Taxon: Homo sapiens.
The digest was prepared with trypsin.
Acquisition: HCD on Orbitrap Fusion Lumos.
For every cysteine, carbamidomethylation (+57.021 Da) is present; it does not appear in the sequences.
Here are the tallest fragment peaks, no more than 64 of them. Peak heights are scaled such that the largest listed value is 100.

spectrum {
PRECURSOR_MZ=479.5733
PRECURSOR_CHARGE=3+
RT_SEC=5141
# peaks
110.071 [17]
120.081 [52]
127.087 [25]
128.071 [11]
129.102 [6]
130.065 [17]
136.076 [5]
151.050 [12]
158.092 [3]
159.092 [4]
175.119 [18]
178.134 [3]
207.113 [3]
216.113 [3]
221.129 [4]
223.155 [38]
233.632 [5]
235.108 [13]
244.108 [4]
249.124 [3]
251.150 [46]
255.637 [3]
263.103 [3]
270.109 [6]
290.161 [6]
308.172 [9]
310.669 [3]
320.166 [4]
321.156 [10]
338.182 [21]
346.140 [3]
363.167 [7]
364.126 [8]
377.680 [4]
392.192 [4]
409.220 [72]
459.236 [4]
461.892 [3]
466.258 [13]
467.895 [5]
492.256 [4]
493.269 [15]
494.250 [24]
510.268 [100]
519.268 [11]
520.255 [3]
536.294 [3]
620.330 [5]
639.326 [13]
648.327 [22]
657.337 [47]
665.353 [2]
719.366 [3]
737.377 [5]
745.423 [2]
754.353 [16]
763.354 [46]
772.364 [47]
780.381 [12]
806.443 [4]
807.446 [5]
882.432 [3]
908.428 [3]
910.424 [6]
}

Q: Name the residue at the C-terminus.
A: R, arginine.

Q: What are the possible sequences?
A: HIGWK(+43.01)DFTAYR
Confidence in the match: probable, 90%

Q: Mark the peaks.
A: {"imm H": 110.071, "imm F": 120.081, "imm Y": 136.076, "y1-NH3": 158.092, "imm W": 159.092, "y1": 175.119, "internal-AY-CO": 207.113, "internal-GW-CO": 216.113, "internal-FT-CO": 221.129, "a2": 223.155, "internal-AY": 235.108, "internal-GW": 244.108, "internal-FT": 249.124, "b2": 251.150, "y4++": 255.637, "internal-DF": 263.103, "b3-H2O": 290.161, "b3": 308.172, "y5-H2O++": 320.166, "y2-NH3": 321.156, "y2": 338.182, "y6-H2O++": 377.680, "y3-NH3": 392.192, "y3": 409.220, "a4": 466.258, "y4-H2O": 492.256, "b4": 494.250, "y4": 510.268, "y5-H2O": 639.326, "b5-NH3": 648.327, "y5": 657.337, "b5": 665.353, "y6-H2O": 754.353, "b6-NH3": 763.354, "y6": 772.364, "b6": 780.381, "b7-NH3": 910.424}

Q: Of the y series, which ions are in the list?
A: y1, y2, y3, y4, y5 and y6.

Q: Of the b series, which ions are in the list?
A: b2, b3, b4, b5 and b6.

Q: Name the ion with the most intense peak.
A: Assignment for m/z 510.268: y4, i.e. the last 4 residues (TAYR), charge 1+.